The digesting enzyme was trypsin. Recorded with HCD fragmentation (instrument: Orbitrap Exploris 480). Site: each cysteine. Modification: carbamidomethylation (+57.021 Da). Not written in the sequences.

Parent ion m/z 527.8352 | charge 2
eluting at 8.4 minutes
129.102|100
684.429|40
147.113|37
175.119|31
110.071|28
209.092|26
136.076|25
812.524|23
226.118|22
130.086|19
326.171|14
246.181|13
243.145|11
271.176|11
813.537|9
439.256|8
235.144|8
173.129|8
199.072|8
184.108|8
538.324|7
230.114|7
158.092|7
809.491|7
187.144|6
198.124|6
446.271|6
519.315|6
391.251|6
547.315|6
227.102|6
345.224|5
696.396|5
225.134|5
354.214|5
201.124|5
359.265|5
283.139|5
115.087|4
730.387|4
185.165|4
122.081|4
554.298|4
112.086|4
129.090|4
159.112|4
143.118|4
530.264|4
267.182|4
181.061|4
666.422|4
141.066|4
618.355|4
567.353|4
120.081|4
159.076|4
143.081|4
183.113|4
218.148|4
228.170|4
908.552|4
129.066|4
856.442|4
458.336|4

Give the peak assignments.
y1 147.11
y2 246.18
y3 359.27
y4 458.34
y6 684.43
y7 812.52
b2 243.15
b6 696.40
b7 809.49
b8 908.55
y1-H2O 129.10
y1-NH3 130.09
y2-H2O 228.17
y6-H2O 666.42
b2-H2O 225.13
b2-NH3 226.12
b3-NH3 354.21
b8-NH3(2+) 446.27
internal PEV 326.17
internal PEVI 439.26
internal PEVIV 538.32

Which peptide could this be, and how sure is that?
NKKPEVIVK 0.99

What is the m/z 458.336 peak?
For m/z 458.336, the assignment is y4: the last 4 residues (VIVK), charge 1+.

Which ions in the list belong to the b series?
b2, b6, b7 and b8.

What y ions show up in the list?
y1, y2, y3, y4, y6 and y7.